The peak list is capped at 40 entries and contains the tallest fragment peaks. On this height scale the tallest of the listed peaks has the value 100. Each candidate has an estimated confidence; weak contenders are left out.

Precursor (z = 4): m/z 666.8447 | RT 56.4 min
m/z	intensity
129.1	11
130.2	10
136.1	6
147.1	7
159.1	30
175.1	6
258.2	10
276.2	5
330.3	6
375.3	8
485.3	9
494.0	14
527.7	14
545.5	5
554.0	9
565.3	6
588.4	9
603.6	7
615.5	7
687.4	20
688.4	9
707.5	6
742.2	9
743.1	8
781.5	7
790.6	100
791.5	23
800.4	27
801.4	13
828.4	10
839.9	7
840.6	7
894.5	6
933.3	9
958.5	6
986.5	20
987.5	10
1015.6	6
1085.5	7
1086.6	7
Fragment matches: y1+ +K = 147.1, y2+ +E = 276.2, y3+ +V = 375.3, y5+ +AV = 545.5, y10+ = 1015.6, y15++ = 742.2, y16++ +P = 790.6, y17++ +V = 839.9, y18++ +W = 933.3, b5+ = 588.4, b6+ +V = 687.4, b7+ +L = 800.4, b8+ +W = 986.5, b8++ = 494.0, b9+ +V = 1085.5, y1-H2O+ = 129.1, y2-H2O+ = 258.2, y8-NH3+ = 828.4, y12-H2O++ = 603.6, imm W = 159.1, b6+ isotope = 688.4, b7+ isotope = 801.4, b8+ isotope = 987.5
Interpretation: MRGDQVLWVPGSDHAGIATQAVVEK
How sure: very strong, 99%
Next best: none in contention
PTMs: none
Formula: C116H186N34O36S
Theoretical neutral mass: 2663.3490 Da
Precursor error: +0.3 ppm
Backbone bonds with an ion: 11 of 24
Neutral mass: 2663.350 Da
Stretches of unproven order: M1-Q5, G11-A15, G16-Q20, A21-V22

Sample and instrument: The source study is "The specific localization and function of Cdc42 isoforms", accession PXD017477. The biological material was derived from Homo sapiens. Experimental condition: strain: HEK; material: cell lysate; extract: GFP-Trap immunoprecipitation, on-bead trypsin/LysC digest; time: 2 days after transfection. Enzyme used for proteolysis: trypsin. These are HCD spectra acquired on Orbitrap Fusion. Fragment m/z values are accurate only to about 0.5.